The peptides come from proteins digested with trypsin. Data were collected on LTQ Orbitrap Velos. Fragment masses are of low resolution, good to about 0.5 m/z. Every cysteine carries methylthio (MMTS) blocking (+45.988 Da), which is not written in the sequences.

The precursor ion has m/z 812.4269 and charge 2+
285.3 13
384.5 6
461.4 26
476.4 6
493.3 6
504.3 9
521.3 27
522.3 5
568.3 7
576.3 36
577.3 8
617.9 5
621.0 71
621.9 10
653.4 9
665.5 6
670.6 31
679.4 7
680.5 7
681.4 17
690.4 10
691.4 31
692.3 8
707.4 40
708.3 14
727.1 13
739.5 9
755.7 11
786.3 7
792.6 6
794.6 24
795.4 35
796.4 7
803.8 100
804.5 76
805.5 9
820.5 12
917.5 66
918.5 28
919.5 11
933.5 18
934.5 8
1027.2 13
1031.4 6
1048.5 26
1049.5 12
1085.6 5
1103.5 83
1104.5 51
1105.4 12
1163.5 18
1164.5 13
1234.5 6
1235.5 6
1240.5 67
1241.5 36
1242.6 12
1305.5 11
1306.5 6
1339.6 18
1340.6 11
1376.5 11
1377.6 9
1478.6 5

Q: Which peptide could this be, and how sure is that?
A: NGLVHWLLDDAAATK
Confidence in the match: 99%

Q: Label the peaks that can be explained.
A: 285.3 (b3), 461.4 (y5), 493.3 (a5), 504.3 (b5-NH3), 521.3 (b5), 522.3 (b5 iso1), 576.3 (y6), 577.3 (y6 iso1), 617.9 (b11++), 621.0 (y11++), 653.4 (b12++), 670.6 (y12++), 679.4 (a6), 690.4 (b6-NH3), 691.4 (y7), 692.3 (y7 iso1), 707.4 (b6), 708.3 (b6 iso1), 727.1 (y13++), 739.5 (b14++), 755.7 (y14++), 786.3 (y8-H2O), 803.8 (precursor-H2O++), 804.5 (y8), 805.5 (y8 iso1), 820.5 (b7), 917.5 (y9), 918.5 (y9 iso1), 933.5 (b8), 934.5 (b8 iso1), 1031.4 (b9-NH3), 1048.5 (b9), 1049.5 (b9 iso1), 1085.6 (y10-H2O), 1103.5 (y10), 1104.5 (y10 iso1), 1163.5 (b10), 1164.5 (b10 iso1), 1234.5 (b11), 1235.5 (b11 iso1), 1240.5 (y11), 1241.5 (y11 iso1), 1305.5 (b12), 1306.5 (b12 iso1), 1339.6 (y12), 1340.6 (y12 iso1), 1376.5 (b13), 1377.6 (b13 iso1)

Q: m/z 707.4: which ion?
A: m/z 707.4 = b6; the first 6 residues (NGLVHW), charge 1+.